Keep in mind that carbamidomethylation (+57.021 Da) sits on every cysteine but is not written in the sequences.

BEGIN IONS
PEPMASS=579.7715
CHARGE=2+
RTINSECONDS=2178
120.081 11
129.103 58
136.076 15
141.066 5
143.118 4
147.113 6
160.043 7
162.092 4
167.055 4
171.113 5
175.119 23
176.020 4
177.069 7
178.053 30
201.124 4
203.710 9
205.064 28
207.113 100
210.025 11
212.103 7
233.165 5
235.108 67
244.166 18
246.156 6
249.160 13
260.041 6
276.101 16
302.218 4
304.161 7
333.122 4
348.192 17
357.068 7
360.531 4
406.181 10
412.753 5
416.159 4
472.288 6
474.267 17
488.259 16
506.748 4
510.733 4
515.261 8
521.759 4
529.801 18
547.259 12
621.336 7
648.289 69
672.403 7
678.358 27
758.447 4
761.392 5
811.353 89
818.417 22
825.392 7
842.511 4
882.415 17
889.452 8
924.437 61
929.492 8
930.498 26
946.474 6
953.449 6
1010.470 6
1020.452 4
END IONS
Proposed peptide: SFLYCNQAR
Certainty: 0.99
Modified residues: only the fixed ones; Formula: C50H75N15O15S; Monoisotopic mass: 1157.5288 Da; Precursor mass error: -0.3 ppm; Explained intensity: 48%; Backbone bonds with an ion: 6 of 8; Species: Homo sapiens; Order taken from the database: S1-F2, N6-Q7
Assignments: {"120.081": "immonium F", "136.076": "immonium Y", "175.119": "y1+", "207.113": "a2+", "235.108": "b2+", "246.156": "y2+", "348.192": "b3+", "406.181": "y6++", "488.259": "y4+", "648.289": "y5+", "811.353": "y6+", "924.437": "y7+"}

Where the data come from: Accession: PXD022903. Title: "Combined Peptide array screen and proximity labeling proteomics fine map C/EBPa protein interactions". The analysed material came from Homo sapiens. The sample: strain: NB4; material: cells; extract: neutravidin pulldown of biotinylated proteins; method: BioID, label-free DDA, Q Exactive HF-X. Peptides were generated by digestion with trypsin. Fragmentation used: HCD.